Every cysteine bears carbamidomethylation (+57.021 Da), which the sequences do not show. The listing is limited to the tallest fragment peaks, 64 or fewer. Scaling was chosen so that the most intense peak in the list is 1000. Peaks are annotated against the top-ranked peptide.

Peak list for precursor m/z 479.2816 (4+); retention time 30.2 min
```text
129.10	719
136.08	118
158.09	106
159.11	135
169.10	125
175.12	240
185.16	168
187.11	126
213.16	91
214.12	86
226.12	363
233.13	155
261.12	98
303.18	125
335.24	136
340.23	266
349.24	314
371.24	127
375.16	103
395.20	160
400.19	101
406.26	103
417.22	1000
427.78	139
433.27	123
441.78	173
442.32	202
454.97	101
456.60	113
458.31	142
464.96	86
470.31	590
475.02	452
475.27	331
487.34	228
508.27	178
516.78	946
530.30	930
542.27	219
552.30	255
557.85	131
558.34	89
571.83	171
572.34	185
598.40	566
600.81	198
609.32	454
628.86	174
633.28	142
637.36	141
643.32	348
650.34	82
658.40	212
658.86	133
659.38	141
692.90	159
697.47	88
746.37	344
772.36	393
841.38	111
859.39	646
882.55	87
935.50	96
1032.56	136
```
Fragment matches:
| m/z | ion |
|---|---|
| 136.08 | Imm-Y |
| 158.09 | y1-NH3+ |
| 169.10 | AP internal |
| 175.12 | y1+ |
| 214.12 | VN internal |
| 233.13 | PY-CO internal |
| 261.12 | PY internal |
| 303.18 | y2+ |
| 340.23 | b6-H2O++ |
| 349.24 | b6++ |
| 371.24 | b3+ |
| 375.16 | PYN internal |
| 400.19 | y3-NH3+ |
| 406.26 | b7++ |
| 417.22 | y3+ |
| 433.27 | b8-NH3++ |
| 441.78 | b8++ |
| 470.31 | b4+ |
| 475.02 | p-NH3++++ |
| 475.27 | p-NH3++++ isotope |
| 508.27 | y8-NH3++ |
| 516.78 | y8++ |
| 530.30 | y4+ |
| 552.30 | y9++ |
| 571.83 | b10++ |
| 572.34 | b10++ isotope |
| 598.40 | b5+ |
| 600.81 | y10-NH3++ |
| 609.32 | y10++ |
| 628.86 | b11++ |
| 650.34 | y11-NH3++ |
| 658.40 | y5+ |
| 658.86 | y11++ |
| 692.90 | b12++ |
| 697.47 | b6+ |
| 882.55 | b8+ |
| 935.50 | y7+ |
| 1032.56 | y8+ |
Top hit: RITVKVNAPYNKINQR (0.99)
Modified residues: none | Chemical formula: C84H144N28O23 | Precursor mass error: +0.7 ppm | Backbone bonds with an ion: 13 of 15 | Order taken from the database: R1-T3

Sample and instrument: The sample was obtained from Homo sapiens. The peptides come from proteins digested with trypsin. The technique used to fragment the peptides was HCD.